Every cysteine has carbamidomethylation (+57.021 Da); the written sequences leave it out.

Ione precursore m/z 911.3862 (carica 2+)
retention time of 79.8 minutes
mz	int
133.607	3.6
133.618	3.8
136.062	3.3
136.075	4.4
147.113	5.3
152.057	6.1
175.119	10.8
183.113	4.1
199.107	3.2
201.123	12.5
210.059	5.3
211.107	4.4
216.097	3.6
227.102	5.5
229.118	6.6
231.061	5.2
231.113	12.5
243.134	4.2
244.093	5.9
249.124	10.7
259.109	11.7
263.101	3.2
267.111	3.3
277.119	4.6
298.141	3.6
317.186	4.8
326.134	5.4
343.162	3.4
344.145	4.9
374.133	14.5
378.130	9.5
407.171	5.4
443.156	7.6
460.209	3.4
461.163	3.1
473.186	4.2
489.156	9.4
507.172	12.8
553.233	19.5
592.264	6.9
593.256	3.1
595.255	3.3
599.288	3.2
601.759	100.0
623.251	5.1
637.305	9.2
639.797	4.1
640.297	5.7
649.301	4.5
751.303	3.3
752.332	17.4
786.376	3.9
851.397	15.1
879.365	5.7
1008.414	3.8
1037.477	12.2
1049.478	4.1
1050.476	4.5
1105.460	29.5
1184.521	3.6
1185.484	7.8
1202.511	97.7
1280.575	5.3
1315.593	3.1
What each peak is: [(601.759, "y10^2"), (1202.511, "y10"), (1105.460, "y9"), (553.233, "y9^2"), (374.133, "b3-18"), (507.172, "b4"), (201.123, "int. DL-28"), (259.109, "b2-18"), (175.119, "y1"), (249.124, "a2"), (378.130, "int. FDD"), (1185.484, "y10-17"), (229.118, "int. DL"), (879.365, "y7"), (227.102, "int. PE"), (231.061, "int. DD"), (344.145, "int. DDL"), (277.119, "b2"), (649.301, "y11-18^2"), (1008.414, "y8"), (751.303, "y6"), (263.101, "int. FD"), (199.107, "int. PE-28"), (1315.593, "y11")]
Leading candidate: EFDDLPPEQQ(deam)SEACR
Assignment confidence: 30%
Precursor neutral mass: 1820.758 Da

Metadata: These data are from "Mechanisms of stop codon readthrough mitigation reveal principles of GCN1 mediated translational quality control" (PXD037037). Organisms in this study: Caenorhabditis elegans and Homo sapiens. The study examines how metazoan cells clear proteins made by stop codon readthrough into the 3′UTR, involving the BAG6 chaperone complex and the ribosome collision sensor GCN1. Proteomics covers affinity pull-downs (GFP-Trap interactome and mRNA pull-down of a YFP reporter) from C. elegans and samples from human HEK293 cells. Proteins were digested with trypsin. The instrument in this experiment was Q Exactive HF; ions were fragmented by HCD.